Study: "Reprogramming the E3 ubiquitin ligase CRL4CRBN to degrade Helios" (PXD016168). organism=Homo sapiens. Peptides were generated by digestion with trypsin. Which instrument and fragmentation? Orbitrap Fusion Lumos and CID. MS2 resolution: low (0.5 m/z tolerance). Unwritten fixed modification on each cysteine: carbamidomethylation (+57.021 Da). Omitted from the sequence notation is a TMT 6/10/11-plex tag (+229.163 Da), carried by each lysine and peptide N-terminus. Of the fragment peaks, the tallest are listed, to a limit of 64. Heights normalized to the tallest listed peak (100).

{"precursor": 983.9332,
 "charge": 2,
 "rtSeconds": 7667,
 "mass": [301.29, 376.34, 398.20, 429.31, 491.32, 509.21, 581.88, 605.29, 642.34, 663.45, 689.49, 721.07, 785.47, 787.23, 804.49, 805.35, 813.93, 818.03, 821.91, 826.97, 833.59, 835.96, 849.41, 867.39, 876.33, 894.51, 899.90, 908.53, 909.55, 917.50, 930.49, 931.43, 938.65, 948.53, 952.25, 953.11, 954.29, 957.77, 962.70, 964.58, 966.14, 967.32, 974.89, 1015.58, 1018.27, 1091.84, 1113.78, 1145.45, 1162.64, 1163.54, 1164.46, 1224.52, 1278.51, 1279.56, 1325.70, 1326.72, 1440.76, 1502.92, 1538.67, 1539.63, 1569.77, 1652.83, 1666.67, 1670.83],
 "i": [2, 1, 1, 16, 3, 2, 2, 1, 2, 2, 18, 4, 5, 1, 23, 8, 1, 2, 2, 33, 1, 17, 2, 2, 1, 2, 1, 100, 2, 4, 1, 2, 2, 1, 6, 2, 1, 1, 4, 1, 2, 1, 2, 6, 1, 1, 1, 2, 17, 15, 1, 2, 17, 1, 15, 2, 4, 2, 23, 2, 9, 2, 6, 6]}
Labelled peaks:
* 398.20 = y3
* 805.35 = y6
* 1163.54 = y9
* 1278.51 = y10
* 1538.67 = y12
* 1666.67 = y13
* 429.31 = b2
* 689.49 = b4
* 804.49 = b5
* 1015.58 = b7
* 1162.64 = b8
* 1325.70 = b9
* 1440.76 = b10
* 1569.77 = b11
* 1670.83 = b12
* 1652.83 = b12-H2O
* 974.89 = p-H2O^2+
* 1164.46 = y9 13C
* 1279.56 = y10 13C
* 1326.72 = b9 13C
* 1539.63 = y12 13C
Peptide candidates: {"AQPYDPNFYDETYD": "confident, 99%"}
Modifications: only the fixed ones
Molecular formula: C87[13C]4H120N17[15N]O31
Theoretical neutral mass: 1965.8471 Da
Precursor error: +2.4 ppm
Share of listed intensity explained: 46%
Backbone bonds with an ion: 10 of 13
Protein: Heterogeneous nuclear ribonucleoprotein K (HNRNPK, P61978)
Position in protein: 222-235
Taxon: Homo sapiens
Specificity: one end was not made by the enzyme
Order not fixed by the main ion series: P3-Y4, P6-N7, Y13-D14